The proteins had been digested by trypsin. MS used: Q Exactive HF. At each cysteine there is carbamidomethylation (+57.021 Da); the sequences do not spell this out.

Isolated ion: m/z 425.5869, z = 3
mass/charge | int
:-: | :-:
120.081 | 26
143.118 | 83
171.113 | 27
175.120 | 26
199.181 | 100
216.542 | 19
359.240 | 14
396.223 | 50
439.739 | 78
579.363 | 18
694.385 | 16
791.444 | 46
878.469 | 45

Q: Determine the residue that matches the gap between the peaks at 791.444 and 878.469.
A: Subtraction gives 87.025, which matches the residue mass of serine (S) (87.032).

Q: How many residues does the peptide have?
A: A total of 11 residues.

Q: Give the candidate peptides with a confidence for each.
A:
1. LIGISPDYIKR (99%)

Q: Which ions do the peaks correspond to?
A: 175.120 -> y1; 579.363 -> y4; 694.385 -> y5; 791.444 -> y6; 396.223 -> y6²⁺; 878.469 -> y7; 439.739 -> y7²⁺; 199.181 -> a2; 143.118 -> IG-CO internal; 171.113 -> IG internal

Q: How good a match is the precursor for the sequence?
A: Error -0.4 ppm vs. calculated m/z 425.5871.

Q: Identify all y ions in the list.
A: y1, y4, y5, y6 and y7.

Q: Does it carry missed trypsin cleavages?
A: 1, after K10.

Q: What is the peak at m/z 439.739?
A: The annotation at m/z 439.739 is y7²⁺, which stands for the last 7 residues (SPDYIKR), charge 2+.